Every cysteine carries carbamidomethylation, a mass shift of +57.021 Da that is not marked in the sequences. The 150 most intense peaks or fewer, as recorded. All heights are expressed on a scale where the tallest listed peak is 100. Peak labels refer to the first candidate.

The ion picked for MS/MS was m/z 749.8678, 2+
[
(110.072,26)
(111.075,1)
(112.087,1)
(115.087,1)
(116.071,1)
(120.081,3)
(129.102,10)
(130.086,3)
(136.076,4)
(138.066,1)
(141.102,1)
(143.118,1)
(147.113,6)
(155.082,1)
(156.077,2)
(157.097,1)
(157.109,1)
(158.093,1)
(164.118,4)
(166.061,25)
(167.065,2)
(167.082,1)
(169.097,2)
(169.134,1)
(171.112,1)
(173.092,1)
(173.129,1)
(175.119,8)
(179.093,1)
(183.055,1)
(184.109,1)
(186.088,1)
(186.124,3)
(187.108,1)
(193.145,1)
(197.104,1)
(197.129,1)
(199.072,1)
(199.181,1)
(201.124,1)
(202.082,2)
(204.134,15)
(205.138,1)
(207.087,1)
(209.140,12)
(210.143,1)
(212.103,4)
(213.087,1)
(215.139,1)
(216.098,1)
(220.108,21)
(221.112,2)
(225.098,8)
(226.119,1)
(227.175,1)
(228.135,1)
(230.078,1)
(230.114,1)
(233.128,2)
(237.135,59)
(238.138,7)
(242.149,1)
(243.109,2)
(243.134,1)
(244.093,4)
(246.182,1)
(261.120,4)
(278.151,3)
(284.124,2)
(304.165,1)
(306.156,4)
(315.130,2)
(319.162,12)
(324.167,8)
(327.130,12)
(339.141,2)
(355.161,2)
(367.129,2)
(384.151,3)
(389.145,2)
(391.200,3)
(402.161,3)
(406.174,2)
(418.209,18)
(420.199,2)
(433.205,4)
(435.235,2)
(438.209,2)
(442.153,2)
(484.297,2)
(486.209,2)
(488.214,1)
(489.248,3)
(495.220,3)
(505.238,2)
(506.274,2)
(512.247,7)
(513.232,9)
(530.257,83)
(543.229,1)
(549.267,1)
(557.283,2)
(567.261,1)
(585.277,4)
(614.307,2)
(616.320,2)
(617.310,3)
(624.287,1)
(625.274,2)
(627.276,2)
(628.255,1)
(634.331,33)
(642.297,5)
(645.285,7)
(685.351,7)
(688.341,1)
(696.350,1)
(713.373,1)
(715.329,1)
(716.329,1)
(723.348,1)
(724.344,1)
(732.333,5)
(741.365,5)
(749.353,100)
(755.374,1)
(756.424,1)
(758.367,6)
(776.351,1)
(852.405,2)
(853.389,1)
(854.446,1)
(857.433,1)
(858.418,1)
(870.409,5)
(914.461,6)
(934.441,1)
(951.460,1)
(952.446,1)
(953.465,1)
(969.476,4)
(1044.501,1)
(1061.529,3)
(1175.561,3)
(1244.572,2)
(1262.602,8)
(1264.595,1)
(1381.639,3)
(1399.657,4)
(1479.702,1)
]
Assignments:
- y(1) +K, 147.113
- y(2) +G, 204.134
- y(3) +N[+0.9840], 319.162
- y(4) +N, 433.205
- y(5) +P, 530.257
- y(6) +D, 645.285
- y(7) +L, 758.367
- y(8) +V, 857.433
- y(9) +G, 914.461
- y(10) +F, 1061.529
- y(11) +N, 1175.561
- y(12) +S, 1262.602
- y(13) +H, 1399.657
- b(2) +VH, 237.135
- b(3) +S, 324.167
- b(4) +N, 438.209
- b(5) +F, 585.277
- b(6) +G, 642.297
- b(7) +V, 741.365
- b(8) +L, 854.446
- b(9) +D, 969.476
- y(1)-H2O, 129.102
- y(1)-NH3, 130.086
- y(2)-H2O, 186.124
- y(2)-NH3, 187.108
- y(5)-NH3, 513.232
- y(6)-H2O, 627.276
- y(6)-NH3, 628.255
- y(10)-NH3, 1044.501
- y(13)-H2O, 1381.639
- b(3)-H2O, 306.156
- b(4)-H2O, 420.199
- b(5)-H2O, 567.261
- b(6)-H2O, 624.287
- b(6)-NH3, 625.274
- b(7)-H2O, 723.348
- b(7)-NH3, 724.344
- b(9)-H2O, 951.460
- b(9)-NH3, 952.446
- a(2), 209.140
- a(5), 557.283
- a(6), 614.307
- a(7), 713.373
- int GV, 157.097
- int PN-CO, 184.109
- int HS-CO, 197.104
- int SN, 202.082
- int HS-H2O, 207.087
- int PN, 212.103
- int DP, 213.087
- int HS, 225.098
- int NN[+0.9840], 230.078
- int FGV, 304.165
- int DPN, 327.130
- int HSN, 339.141
- int PNN[+0.9840]G, 384.151
- int SNFG, 406.174
- int NFGV, 418.209
- int DPNN[+0.9840], 442.153
- int HSNF, 486.209
- immonium H, 110.072
- immonium F, 120.081
- immonium H isotope, 111.075
- y(2) isotope, 205.138
- a(2) isotope, 210.143
- b(2) isotope, 238.138
Rank 1: VHSNFGVLDPNN[+0.9840]GK (confidence 99%)
Modified residues: deamidation on N12
Molecular formula: C65H99N19O22
Calculated monoisotopic mass: 1497.7212 Da
Precursor mass error: -0.1 ppm
Backbone bonds with an ion: 13 of 13
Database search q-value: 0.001
Measured neutral mass: 1497.721 Da

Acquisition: The study's record names Spodoptera frugiperda and Trichoplusia ni. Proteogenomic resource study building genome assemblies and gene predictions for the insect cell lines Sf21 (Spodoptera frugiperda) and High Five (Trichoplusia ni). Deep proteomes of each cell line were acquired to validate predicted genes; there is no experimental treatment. Experimental condition: strain: Sf21; material: cells; extract: tryptic peptides, high pH reversed-phase prefractionated; method: MaxQuant Andromeda peak list, HCD FTMS. Peptides were generated by digestion with trypsin. Fragments with a clear isotope pattern were recalculated as singly charged ions.